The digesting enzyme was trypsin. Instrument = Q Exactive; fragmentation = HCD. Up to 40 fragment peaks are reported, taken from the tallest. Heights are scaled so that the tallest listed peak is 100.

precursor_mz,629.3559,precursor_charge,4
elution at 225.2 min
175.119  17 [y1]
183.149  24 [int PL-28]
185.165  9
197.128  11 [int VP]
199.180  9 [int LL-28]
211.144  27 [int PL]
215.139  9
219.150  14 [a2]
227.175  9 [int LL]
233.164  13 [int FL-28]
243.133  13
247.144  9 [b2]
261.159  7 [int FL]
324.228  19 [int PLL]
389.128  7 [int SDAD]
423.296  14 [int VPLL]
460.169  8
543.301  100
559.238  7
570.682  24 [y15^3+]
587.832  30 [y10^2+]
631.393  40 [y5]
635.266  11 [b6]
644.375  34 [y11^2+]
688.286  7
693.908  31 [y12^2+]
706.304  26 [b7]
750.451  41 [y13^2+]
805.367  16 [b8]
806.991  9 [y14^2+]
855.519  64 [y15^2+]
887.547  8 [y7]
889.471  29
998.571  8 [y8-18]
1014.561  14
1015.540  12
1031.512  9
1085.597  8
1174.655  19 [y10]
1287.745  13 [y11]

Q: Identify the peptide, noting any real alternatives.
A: FVSDADAVPLLVLGTEQKPFLVR
Probability: 0.99